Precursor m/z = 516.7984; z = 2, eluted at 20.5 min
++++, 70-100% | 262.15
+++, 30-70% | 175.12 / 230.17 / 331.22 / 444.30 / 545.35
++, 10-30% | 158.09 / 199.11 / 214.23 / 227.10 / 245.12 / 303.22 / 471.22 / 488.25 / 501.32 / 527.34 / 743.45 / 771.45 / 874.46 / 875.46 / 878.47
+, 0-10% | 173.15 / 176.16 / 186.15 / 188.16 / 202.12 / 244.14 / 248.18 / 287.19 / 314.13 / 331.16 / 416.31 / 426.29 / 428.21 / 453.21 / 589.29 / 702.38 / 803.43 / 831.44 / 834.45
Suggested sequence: [TMT6plex]-TITPESR
Posterior probability: 99%
Modified residues: a TMT 6/10/11-plex tag on the N-terminus
Formula: C41[13C]4H78N11[15N]O15
Precursor error: +0.8 ppm
Matched intensity: 77%
Bond coverage: 5 of 6
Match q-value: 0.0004
Organism: Mus musculus
Measured neutral mass: 1031.582 Da
Assigned peaks: 158.09 -> y1-NH3, 175.12 -> y1, 199.11 -> TP internal, 227.10 -> PE internal, 230.17 -> cleaved tag, 244.14 -> y2-H2O, 245.12 -> y2-NH3, 262.15 -> y2, 303.22 -> a1, 314.13 -> PES internal, 331.22 -> b1, 416.31 -> a2, 426.29 -> b2-H2O, 444.30 -> b2, 471.22 -> y4-NH3, 488.25 -> y4, 527.34 -> b3-H2O, 545.35 -> b3, 589.29 -> y5, 702.38 -> y6, 743.45 -> a5, 771.45 -> b5

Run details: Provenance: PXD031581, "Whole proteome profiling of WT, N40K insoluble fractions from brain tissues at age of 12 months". The sample analysed here came from Mus musculus. Recorded for this sample: run type: fraction series; material: hippocampus; time: 12 months of age; extract: RIPA-insoluble fraction (8 M urea, 2% SDS); tmt mix: wild type and N40K transgenic; fraction: 33. Digest: trypsin. Spectra from Q Exactive HF, fragmentation method HCD.